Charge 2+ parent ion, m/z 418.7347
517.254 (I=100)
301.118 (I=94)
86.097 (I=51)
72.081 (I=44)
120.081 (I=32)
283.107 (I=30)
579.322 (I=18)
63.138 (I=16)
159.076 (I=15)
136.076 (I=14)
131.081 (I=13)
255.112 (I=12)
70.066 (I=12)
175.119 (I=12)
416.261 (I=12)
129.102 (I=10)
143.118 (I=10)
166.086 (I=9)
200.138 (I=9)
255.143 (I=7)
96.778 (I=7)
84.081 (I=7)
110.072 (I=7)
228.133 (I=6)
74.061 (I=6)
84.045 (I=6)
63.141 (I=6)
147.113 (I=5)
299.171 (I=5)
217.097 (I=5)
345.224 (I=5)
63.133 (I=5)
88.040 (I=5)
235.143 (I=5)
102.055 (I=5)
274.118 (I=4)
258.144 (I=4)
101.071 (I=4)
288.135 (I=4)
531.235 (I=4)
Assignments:
y1 +R: 175.119
y3 +LG: 345.224
y4 +A: 416.261
y5 +Y: 579.322
b2 +SA: 159.076
b3 +V: 258.144
a2: 131.081
V immonium: 72.081
L/I immonium: 86.097
Y immonium: 136.076
Suggested sequence: SAVYALGR (0.80) or something unlisted (0.20)
Observed mass: 835.455 Da

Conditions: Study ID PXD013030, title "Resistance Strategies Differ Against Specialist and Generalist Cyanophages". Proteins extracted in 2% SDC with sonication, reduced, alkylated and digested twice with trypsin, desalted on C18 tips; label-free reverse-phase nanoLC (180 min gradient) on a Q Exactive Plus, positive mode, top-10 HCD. Experimental condition: organism: Synechococcus; treatment: cyanophage infection. Digestion of the proteins employed trypsin. Fragmentation: HCD.